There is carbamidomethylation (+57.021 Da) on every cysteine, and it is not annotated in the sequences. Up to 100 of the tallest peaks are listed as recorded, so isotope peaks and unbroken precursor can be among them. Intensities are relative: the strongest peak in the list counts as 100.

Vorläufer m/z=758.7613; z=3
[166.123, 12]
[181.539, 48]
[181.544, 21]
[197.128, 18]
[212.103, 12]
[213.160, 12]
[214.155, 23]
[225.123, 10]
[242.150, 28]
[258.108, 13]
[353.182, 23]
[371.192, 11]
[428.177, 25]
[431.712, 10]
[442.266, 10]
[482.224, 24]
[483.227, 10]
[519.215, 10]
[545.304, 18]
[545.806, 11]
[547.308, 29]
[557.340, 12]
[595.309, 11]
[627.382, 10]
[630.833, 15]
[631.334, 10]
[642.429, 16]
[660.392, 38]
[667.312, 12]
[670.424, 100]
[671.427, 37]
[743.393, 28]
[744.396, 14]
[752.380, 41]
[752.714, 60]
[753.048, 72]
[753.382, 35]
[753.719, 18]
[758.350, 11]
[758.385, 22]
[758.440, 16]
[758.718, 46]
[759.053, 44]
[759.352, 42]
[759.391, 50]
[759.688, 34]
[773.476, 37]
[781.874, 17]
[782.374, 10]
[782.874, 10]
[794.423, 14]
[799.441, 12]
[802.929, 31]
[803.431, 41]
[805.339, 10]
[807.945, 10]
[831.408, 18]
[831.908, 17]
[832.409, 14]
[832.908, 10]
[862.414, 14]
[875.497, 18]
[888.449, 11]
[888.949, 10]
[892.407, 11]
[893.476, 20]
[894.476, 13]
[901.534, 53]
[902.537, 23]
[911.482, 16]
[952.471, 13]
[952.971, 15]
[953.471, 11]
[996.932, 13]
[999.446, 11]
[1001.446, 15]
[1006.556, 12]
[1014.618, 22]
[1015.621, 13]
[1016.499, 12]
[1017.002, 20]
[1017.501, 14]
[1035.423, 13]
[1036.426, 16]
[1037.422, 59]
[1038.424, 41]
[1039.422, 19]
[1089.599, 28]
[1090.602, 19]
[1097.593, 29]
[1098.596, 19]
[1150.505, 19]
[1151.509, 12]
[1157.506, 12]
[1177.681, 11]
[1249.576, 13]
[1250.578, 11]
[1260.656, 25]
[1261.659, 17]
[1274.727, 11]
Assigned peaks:
- y3(2+) +IAK, 166.123
- y5 +SE, 547.308
- y6 +L, 660.392
- y7 +L, 773.476
- y8 +Q, 901.534
- y9 +I, 1014.618
- y10 +Y, 1177.681
- y14(2+), 802.929
- b5, 557.340
- b6 +I, 670.424
- b10, 1097.593
- b11 +Y, 1260.656
- b11(2+), 630.833
- b14(2+) +IQL, 807.945
- y4-18, 442.266
- y14-17(2+), 794.423
- a6, 642.429
- internal PNTD, 428.177
- b11(2+) iso1, 631.334
- b6 iso1, 671.427
- y14(2+) iso1, 803.431
- y8 iso1, 902.537
- y9 iso1, 1015.621
- b10 iso1, 1098.596
- b11 iso1, 1261.659
Peptide candidates: {"RSLLSIPNTDYIQLLSEIAK": 0.99}
Modified residues: none
Monoisotopic mass: 2273.2631 Da
Precursor mass error: -0.5 ppm
Protein match: Interferon-inducible double-stranded RNA-dependent protein kinase activator A (PRKRA, O75569)
Measured neutral mass: 2273.262 Da
Order not shown by the fragments: R1-S5, P7-D10, S16-E17, I18-K20

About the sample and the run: Species sampled: Homo sapiens. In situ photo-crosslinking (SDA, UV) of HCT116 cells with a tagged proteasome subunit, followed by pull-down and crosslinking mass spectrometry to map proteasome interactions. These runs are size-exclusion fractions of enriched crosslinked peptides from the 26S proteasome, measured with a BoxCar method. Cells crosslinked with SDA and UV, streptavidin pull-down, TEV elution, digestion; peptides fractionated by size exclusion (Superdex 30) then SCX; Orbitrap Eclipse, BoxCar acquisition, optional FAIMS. Experimental condition: treatment: in situ SDA crosslinking with UV; fraction: SEC fraction 6. Protease for the digest: trypsin. Run on Orbitrap Eclipse.